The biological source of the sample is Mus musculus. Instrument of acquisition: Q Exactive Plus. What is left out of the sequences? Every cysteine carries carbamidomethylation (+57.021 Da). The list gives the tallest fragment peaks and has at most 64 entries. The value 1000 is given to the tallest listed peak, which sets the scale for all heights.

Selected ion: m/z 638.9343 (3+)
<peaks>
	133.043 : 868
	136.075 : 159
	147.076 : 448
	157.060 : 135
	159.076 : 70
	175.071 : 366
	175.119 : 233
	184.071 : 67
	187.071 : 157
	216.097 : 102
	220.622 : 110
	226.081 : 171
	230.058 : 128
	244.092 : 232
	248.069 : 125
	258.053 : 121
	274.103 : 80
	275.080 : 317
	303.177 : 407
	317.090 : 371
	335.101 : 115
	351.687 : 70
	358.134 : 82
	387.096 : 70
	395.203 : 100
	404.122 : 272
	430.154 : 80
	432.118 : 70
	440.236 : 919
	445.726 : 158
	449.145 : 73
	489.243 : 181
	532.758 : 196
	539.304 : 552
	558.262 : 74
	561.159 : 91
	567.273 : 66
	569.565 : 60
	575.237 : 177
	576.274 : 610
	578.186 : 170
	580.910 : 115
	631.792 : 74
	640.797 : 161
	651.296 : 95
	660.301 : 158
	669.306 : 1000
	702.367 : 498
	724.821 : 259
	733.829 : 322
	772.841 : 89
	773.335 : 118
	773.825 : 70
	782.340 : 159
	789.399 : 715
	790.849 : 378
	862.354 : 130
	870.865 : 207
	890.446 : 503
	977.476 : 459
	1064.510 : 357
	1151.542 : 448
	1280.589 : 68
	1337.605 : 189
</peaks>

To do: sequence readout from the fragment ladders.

The neutral mass is 1913.781 Da for the 3+ precursor at m/z 638.9343.

y ions in order from the C-terminus, measured from water plus a proton (19.018):
y1 175.119: +156.101 = R
y2 303.177: +128.058 = Q
y3 440.236: +137.059 = H
y4 539.304: +99.068 = V
y5 702.367: +163.063 = Y
y6 789.399: +87.032 = S
y7 890.446: +101.047 = T
y8 977.476: +87.030 = S
y9 1064.510: +87.034 = S
y10 1151.542: +87.032 = S
y11 1280.589: +129.047 = E
y12 1337.605: +57.016 = G
What remains between the final y ion and the whole peptide (MH+)? 577.18 = a stretch of undetermined residues

b series from the N-terminal end, starting value H+ (1.007):
b2 175.071: +174.064 = possibly S + S
b3 335.101: +160.030 = C(+57.02)
b4 449.145: +114.044 = N
b5 578.186: +129.041 = E

So far the sequence reads [174.064 Da]CNEGESSSTSYVHQR, with masses in place of the unread parts.

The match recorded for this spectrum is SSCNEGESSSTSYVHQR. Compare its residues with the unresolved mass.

174.064 Da is SS, whose residues add up to 174.064.
The whole peptide comes to 1913.781 Da, against 1913.781 measured.

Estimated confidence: high, 99%
Fragment annotation:
- 133.043: immonium C(cam)
- 136.075: immonium Y
- 147.076: a2
- 157.060: b2-H2O
- 159.076: EG-CO internal
- 175.071: b2
- 175.119: y1
- 187.071: EG internal
- 216.097: NE-CO internal
- 220.622: y3^2+
- 226.081: NE-H2O internal
- 230.058: SC-H2O internal
- 244.092: NE internal
- 248.069: SC internal
- 274.103: GES internal
- 275.080: CN internal
- 303.177: y2
- 317.090: b3-H2O
- 335.101: b3
- 351.687: y5^2+
- 395.203: y6^2+
- 404.122: CNE internal
- 430.154: NEGE internal
- 432.118: b4-NH3
- 440.236: y3
- 445.726: y7^2+
- 449.145: b4
- 489.243: y8^2+
- 532.758: y9^2+
- 539.304: y4
- 561.159: b5-NH3
- 567.273: y10-H2O^2+
- 576.274: y10^2+
- 578.186: b5
- 580.910: y15^3+
- 631.792: y11-H2O^2+
- 640.797: y11^2+
- 660.301: y12-H2O^2+
- 669.306: y12^2+
- 702.367: y5
- 724.821: y13-H2O^2+
- 733.829: y13^2+
- 782.340: y14-NH3^2+
- 789.399: y6
- 790.849: y14^2+
- 890.446: y7
- 977.476: y8
- 1064.510: y9
- 1151.542: y10
- 1280.589: y11
- 1337.605: y12